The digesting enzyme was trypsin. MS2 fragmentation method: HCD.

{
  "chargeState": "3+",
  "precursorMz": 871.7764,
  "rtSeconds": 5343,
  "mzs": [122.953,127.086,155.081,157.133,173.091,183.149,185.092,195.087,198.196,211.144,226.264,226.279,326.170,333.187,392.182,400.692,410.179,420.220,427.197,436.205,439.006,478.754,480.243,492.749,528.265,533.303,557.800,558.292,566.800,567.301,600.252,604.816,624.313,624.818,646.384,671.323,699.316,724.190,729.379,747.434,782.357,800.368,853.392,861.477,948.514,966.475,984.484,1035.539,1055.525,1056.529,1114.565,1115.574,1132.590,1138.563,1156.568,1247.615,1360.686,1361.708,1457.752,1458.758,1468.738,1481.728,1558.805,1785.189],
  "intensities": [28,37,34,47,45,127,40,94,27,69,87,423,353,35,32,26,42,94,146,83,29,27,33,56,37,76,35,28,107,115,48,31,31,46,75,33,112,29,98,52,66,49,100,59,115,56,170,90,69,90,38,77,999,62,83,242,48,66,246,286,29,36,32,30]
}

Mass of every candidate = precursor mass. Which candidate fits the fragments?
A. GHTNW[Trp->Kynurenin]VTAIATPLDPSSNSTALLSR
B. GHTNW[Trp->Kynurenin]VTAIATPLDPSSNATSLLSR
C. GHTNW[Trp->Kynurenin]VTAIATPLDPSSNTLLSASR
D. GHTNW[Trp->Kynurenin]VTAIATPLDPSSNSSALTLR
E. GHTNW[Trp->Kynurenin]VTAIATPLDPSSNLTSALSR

C, which is GHTNW[Trp->Kynurenin]VTAIATPLDPSSNTLLSASR.

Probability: 0.90
Identified fragments: 155.081 -> int(TA-H2O), 173.091 -> int(TA), 183.149 -> int(PL-CO), 185.092 -> int(PS), 195.087 -> b2+, 211.144 -> int(PL), 326.170 -> int(PLD), 333.187 -> y3+, 400.692 -> b7++, 410.179 -> b4+, 420.220 -> y4+, 427.197 -> b8-H2O++, 436.205 -> b8++, 492.749 -> b9++, 528.265 -> b10++, 533.303 -> y5+, 557.800 -> y11-H2O++, 558.292 -> y11-NH3++, 566.800 -> y11++, 567.301 -> y11++ iso1, 600.252 -> b5+, 624.313 -> y12++, 624.818 -> y12++ iso1, 646.384 -> y6+, 671.323 -> a6+, 699.316 -> b6+, 729.379 -> y14++, 747.434 -> y7+, 782.357 -> b7-H2O+, 800.368 -> b7+, 853.392 -> b8-H2O+, 861.477 -> y8+, 948.514 -> y9+, 966.475 -> b9-H2O+, 984.484 -> b9+, 1035.539 -> y10+, 1055.525 -> b10+, 1056.529 -> b10+ iso1, 1115.574 -> y11-NH3+, 1132.590 -> y11+, 1138.563 -> b11-H2O+, 1156.568 -> b11+, 1247.615 -> y12+, 1360.686 -> y13+, 1457.752 -> y14+, 1458.758 -> y14+ iso1, 1481.728 -> b14+, 1558.805 -> y15+